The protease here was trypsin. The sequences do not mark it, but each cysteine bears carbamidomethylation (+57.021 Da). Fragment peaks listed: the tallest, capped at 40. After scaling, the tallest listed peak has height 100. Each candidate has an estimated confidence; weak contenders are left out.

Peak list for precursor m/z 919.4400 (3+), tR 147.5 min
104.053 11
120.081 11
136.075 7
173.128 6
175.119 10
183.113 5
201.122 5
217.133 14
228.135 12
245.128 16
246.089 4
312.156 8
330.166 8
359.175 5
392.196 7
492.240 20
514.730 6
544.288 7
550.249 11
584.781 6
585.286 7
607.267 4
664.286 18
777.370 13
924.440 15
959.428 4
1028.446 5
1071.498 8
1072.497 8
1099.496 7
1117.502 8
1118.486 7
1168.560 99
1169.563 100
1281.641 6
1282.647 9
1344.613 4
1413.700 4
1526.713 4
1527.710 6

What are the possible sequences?
VTEIDNSAESAINMLPFFLGDWMR
Confidence: firm

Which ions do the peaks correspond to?
  1169.563 y9 M+1
  1168.560 y9
  492.240 y3
  664.286 y5
  245.128 PF internal
  924.440 y7
  217.133 PF-CO internal
  777.370 y6
  228.135 IN internal
  120.081 imm. F
  104.053 imm. M
  175.119 y1
  312.156 b3-H2O
  330.166 b3
  1117.502 b11
  1072.497 y8 M+1
  1071.498 y8
  392.196 PFF internal
  585.286 y9²⁺ M+1
  1099.496 b11-H2O
  584.781 y9²⁺
  1527.710 y12 M+1
  1281.641 y10
  173.128 a2
  201.122 b2
  183.113 b2-H2O
  1028.446 b10-H2O
  359.175 INM internal
  1344.613 b13
  246.089 NM internal
  959.428 b9
  607.267 y4
  1526.713 y12